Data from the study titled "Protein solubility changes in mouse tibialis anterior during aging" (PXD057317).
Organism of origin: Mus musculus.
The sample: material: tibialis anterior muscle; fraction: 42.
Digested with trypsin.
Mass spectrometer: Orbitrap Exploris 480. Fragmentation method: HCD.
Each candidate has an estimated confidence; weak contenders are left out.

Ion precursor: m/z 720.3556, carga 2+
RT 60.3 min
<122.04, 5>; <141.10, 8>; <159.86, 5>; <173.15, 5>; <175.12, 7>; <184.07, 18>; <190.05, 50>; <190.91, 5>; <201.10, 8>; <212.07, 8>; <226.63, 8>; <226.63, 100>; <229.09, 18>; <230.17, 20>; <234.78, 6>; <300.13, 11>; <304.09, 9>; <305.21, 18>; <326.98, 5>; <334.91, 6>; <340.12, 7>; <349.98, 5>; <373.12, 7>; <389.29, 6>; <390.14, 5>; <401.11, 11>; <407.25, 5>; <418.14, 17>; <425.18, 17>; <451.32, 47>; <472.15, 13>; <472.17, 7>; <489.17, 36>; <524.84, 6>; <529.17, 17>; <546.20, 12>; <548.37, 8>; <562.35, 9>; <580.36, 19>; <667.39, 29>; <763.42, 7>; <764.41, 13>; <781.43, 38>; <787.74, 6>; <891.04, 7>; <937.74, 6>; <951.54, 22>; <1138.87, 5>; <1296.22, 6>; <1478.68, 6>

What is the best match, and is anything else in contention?
1. (+42.01)-M(+15.99)NNAGLNSEK(+304.21) - very high

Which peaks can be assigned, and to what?
190.05: b1, 201.10: internal NN-CO, 229.09: internal NN, 300.13: internal NNA, 304.09: b2, 305.21: cleaved tag, 390.14: a3, 401.11: b3-NH3, 418.14: b3, 425.18: b4-CH4SO, 451.32: y1, 472.15: b4-NH3, 489.17: b4, 529.17: b5-NH3, 546.20: b5, 562.35: y2-H2O, 580.36: y2, 667.39: y3, 763.42: y4-H2O, 764.41: y4-NH3, 781.43: y4, 951.54: y6

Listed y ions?
y1, y2, y3, y4 and y6.

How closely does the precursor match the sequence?
m/z calculated: 720.3596. Resulting error: -5.6 ppm.

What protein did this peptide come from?
Bleomycin hydrolase (Blmh, Q8R016), residues 1 to 10.